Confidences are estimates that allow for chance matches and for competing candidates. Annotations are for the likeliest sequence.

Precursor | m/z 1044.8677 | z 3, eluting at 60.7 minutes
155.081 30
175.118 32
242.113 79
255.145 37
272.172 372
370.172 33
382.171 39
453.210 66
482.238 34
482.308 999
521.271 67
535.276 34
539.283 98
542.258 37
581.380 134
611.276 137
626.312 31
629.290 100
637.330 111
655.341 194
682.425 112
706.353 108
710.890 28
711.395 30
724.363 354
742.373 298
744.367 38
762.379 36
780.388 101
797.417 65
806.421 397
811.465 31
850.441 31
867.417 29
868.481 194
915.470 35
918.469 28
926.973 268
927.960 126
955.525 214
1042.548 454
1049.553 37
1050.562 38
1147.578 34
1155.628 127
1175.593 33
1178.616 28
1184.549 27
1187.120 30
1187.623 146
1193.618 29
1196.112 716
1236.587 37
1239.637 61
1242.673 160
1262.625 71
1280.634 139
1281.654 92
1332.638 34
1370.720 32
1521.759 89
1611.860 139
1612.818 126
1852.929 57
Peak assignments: 155.08 is b2; 175.12 is y1; 242.11 is b3; 255.15 is y2-NH3; 272.17 is y2; 370.17 is PGSQ internal; 382.17 is b5-H2O; 453.21 is b6-H2O; 482.31 is y4; 539.28 is PPLGSS internal; 542.26 is b7; 581.38 is y5; 637.33 is b8-H2O; 655.34 is b8; 682.43 is y6; 724.36 is b9-H2O; 742.37 is b9; 797.42 is y16-H2O^2; 806.42 is y16^2; 811.47 is y7; 868.48 is y8; 918.47 is b11-H2O; 926.97 is y19^2; 955.53 is y9; 1042.55 is y10; 1049.55 is b12; 1050.56 is b12 isotope; 1147.58 is y24^2; 1155.63 is y11; 1175.59 is b14-H2O; 1187.12 is y25-H2O^2; 1193.62 is b14; 1196.11 is y25^2; 1239.64 is y26^2; 1242.67 is y12; 1262.63 is b15-H2O; 1280.63 is b15; 1370.72 is y13; 1521.76 is b18; 1611.86 is y16; 1852.93 is y19
Peptide: GPSASAALSPPLGSSPGSPGSQSLSSGETVPIPR
Confidence in the match: 0.99
Modified residues: none
Elemental formula: C133H218N38O49
Theoretical neutral mass: 3131.5735 Da
Error: +2.5 ppm
From protein: F-box only protein 42 (FBXO42, Q6P3S6)
Precursor neutral mass: 3131.581 Da

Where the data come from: The specimen is from Homo sapiens. Proteins were proteolysed with trypsin. Fragmentation mode: HCD.